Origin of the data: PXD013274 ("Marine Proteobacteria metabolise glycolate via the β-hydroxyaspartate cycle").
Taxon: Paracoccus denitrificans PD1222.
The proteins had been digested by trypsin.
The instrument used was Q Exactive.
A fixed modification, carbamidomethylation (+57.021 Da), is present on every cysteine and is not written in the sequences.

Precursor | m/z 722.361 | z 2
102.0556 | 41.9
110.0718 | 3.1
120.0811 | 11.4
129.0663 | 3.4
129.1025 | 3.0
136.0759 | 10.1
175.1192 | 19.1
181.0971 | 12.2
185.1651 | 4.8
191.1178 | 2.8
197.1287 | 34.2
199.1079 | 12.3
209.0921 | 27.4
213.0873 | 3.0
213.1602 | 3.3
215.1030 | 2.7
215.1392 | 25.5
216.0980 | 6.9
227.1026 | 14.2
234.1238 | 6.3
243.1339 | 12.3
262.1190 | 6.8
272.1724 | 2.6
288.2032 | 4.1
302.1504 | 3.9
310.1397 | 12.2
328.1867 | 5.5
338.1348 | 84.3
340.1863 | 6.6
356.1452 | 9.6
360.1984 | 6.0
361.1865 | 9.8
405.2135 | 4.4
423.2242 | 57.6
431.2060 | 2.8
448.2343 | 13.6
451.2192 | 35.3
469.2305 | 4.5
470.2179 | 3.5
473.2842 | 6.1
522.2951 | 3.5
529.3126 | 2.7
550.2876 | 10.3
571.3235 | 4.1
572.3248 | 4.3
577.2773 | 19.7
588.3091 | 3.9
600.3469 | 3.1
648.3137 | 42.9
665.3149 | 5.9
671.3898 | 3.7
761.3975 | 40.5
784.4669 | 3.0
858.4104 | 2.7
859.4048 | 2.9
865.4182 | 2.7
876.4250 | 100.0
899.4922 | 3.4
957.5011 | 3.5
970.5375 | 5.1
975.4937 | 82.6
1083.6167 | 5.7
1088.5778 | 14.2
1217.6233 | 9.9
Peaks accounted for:
y1 +R 175.1192
y2 +L 288.2032
y3 +C 448.2343
y4 +E 577.2773
y5 +A 648.3137
y6 +L 761.3975
y7 +D 876.4250
y8 +V 975.4937
y9 +I 1088.5778
y10 +E 1217.6233
b2 +EP 227.1026
b3 +E 356.1452
b4 +I 469.2305
y3-NH3 431.2060
y7-H2O 858.4104
y7-NH3 859.4048
b2-H2O 209.0921
b3-H2O 338.1348
b4-H2O 451.2192
b5-H2O 550.2876
b6-H2O 665.3149
a1 102.0556
a2 199.1079
internal IV-CO 185.1651
internal IV 213.1602
internal VD 215.1030
internal EI-CO 215.1392
internal EI 243.1339
internal IVD 328.1867
internal PEI 340.1863
Rank 1: EPEIVDLAECLR 0.99
PTMs: only the fixed ones
Elemental formula: C61H102N16O22S
Share of listed intensity explained: 72%
Bond coverage: 10 of 11
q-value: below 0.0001
Protein match: UDP-N-acetylglucosamine 1-carboxyvinyltransferase (murA, A1B3F9)
Position in protein: 192-203
Species: Paracoccus denitrificans
Residues the ladder does not order: E1-P2